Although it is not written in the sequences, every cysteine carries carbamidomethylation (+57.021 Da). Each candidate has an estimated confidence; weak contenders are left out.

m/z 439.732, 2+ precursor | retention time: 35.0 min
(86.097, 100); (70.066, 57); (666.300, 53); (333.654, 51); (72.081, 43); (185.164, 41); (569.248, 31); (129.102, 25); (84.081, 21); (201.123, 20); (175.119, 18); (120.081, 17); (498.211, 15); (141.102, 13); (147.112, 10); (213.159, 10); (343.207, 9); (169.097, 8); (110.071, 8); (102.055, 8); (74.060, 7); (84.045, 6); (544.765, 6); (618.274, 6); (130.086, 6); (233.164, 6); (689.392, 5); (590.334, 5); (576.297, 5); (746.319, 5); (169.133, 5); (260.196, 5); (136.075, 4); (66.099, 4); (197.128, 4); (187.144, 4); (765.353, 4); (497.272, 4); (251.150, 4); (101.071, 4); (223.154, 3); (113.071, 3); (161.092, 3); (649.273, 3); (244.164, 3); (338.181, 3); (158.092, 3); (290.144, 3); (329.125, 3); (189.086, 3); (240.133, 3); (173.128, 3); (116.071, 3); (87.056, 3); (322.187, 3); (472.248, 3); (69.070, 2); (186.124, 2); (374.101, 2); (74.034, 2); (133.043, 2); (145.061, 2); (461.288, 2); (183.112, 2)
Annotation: 175.119 -> y1 +R; 338.181 -> y2 +Y; 498.211 -> y3 +C; 569.248 -> y4 +A; 666.300 -> y5 +P; 333.654 -> y5^2+; 213.159 -> b2 +VL; 158.092 -> y1-17; 649.273 -> y5-17; 185.164 -> a2; 141.102 -> int PA-28; 169.097 -> int PA; 329.125 -> int PAC; 70.066 -> imm P; 72.081 -> imm V; 86.097 -> imm L/I; 133.043 -> imm C(cam); 136.075 -> imm Y
Proposed sequence: VLPACYR
Certainty: 0.98
Matched intensity: 64% | Backbone bonds with an ion: 5 of 6 | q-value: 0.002 | Source protein: Uncharacterized protein C1orf198 homolog (Q8C3W1) | Protein positions: 224-230 | Precursor neutral mass: 877.449 Da

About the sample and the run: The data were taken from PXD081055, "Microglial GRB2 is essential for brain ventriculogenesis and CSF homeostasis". Sample organism: Mus musculus. Recorded for this sample: material: whole brain; genotype: microglia-specific Grb2 knockout (Cx3cr1-Cre Grb2 fl/fl); health: hydrocephalus. Proteins were digested with trypsin. Fragmentation was carried out by HCD, with Q Exactive Plus as the instrument.